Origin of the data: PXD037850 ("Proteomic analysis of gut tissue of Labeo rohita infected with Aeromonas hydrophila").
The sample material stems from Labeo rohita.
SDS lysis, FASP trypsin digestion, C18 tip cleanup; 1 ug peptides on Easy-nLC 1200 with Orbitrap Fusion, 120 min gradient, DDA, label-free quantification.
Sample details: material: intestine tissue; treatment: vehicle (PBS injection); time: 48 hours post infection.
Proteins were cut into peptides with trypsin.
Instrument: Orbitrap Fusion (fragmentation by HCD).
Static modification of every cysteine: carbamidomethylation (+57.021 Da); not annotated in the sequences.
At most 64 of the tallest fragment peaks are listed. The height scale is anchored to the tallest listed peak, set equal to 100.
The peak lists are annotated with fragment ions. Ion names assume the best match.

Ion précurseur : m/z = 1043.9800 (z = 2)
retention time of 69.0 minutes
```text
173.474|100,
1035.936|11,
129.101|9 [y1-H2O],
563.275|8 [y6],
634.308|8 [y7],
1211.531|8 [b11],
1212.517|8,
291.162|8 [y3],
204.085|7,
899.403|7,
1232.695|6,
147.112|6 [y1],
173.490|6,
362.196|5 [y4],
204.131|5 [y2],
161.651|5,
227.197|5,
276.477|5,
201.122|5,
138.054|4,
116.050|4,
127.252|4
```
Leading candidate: (pyro)-QAEAERDELADELASNASGK - 90%
Modifications: cyclisation to pyroglutamate on the N-terminus | Chemical formula: C84H135N25O37 | Calculated mass: 2085.9451 Da | Matched intensity: 25% | From protein: Myosin-11-like isoform X1 (ROHU_015601, A0A498NNZ3) | Residues: 1581-1600 | Neutral mass: 2085.945 Da | Residues whose order the peaks leave open: Q1-D11, E12-L13, S15-N16